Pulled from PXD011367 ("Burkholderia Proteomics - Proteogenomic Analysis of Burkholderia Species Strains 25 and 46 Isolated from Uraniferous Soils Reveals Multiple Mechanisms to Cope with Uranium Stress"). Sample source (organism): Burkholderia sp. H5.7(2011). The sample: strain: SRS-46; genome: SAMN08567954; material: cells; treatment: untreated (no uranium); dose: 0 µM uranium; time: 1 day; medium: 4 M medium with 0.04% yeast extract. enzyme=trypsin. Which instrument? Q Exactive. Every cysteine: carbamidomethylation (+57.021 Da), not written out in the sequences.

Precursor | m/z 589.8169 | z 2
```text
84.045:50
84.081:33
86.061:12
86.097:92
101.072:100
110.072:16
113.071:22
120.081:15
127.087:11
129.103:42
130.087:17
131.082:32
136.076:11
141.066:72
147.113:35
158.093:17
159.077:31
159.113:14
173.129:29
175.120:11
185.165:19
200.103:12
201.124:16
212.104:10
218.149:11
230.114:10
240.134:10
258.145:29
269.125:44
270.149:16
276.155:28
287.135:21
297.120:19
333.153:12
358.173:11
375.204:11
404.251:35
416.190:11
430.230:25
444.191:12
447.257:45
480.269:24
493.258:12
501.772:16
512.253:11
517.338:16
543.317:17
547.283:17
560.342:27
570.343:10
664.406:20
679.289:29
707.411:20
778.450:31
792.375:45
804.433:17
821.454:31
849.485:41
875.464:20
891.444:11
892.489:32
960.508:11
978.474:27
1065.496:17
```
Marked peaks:
* 147.113 = y1 +K
* 276.155 = y2 +E
* 447.257 = y3 +K(+43.01)
* 560.342 = y4 +I
* 707.411 = y5 +F
* 821.454 = y6 +N
* 892.489 = y7 +A
* 159.077 = b2 +GT
* 287.135 = b3 +Q
* 358.173 = b4 +A
* 129.103 = y1-H2O
* 130.087 = y1-NH3
* 258.145 = y2-H2O
* 430.230 = y3-NH3
* 543.317 = y4-NH3
* 804.433 = y6-NH3
* 875.464 = y7-NH3
* 501.772 = y8-H2O 2+
* 141.066 = b2-H2O
* 269.125 = b3-H2O
* 131.082 = a2
* 200.103 = int(QA)
* 212.104 = int(TQ-H2O)
* 230.114 = int(TQ)
* 375.204 = int(NFI)
* 84.045 = E-H2O immonium
* 84.081 = K-NH3 immonium
* 86.097 = L/I immonium
* 101.072 = Q immonium
* 120.081 = F immonium
What it could be:
#1 GTQANFIK(+43.01)EK (90%)
Elemental formula: C51H83N15O17; Calculated mass: 1177.6091 Da; Intensity explained: 60%; Bond coverage: 8 of 9; Order not shown by the fragments: G1-T2